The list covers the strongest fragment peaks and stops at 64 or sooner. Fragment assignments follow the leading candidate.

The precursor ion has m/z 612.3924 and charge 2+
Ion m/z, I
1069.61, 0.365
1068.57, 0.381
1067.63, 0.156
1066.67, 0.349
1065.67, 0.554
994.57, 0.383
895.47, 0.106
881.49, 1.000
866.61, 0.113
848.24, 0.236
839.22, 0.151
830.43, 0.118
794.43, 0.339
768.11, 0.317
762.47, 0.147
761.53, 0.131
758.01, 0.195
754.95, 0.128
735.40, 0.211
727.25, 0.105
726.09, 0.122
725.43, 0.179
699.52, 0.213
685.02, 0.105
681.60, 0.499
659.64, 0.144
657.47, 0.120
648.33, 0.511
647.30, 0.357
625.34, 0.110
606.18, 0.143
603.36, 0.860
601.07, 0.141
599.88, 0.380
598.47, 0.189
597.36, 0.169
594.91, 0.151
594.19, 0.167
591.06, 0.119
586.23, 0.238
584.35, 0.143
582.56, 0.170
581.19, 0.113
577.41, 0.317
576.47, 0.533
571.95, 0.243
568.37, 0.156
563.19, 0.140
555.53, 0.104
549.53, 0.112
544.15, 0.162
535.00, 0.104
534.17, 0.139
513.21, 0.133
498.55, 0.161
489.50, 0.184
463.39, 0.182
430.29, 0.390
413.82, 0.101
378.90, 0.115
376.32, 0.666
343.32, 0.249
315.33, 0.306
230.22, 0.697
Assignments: 315.33 [a(1)]; 343.32 [b(1)]; 376.32 [y(1)]; 430.29 [b(2)]; 489.50 [y(2)]; 549.53 [a(3)]; 576.47 [y(3)]; 603.36 [p-H2O^2+]; 647.30 [y(4)]; 648.33 [b(4)]; 735.40 [b(5)]; 794.43 [y(5)]; 830.43 [b(6)-H2O]; 881.49 [y(6)]
Best candidate: (+229.16)-LSFASLK(+229.16) (confidence 0.99)
Molecular formula: C52[13C]8H100N10[15N]2O14
Theoretical neutral mass: 1222.7691 Da
Error: +0.9 ppm
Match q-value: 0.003
Neutral mass: 1222.770 Da

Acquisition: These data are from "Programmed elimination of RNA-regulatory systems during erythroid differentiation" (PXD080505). Species in the dataset: Homo sapiens and Mus musculus. Sample conditions: material: sorted blood reticulocytes; method: TMT multiplexed, SPS-MS3 with FAIMS; fraction: BPRP fraction 11. Peptides were generated by digestion with trypsin. Fragmented by CID. Fragment tolerance: 0.5 m/z.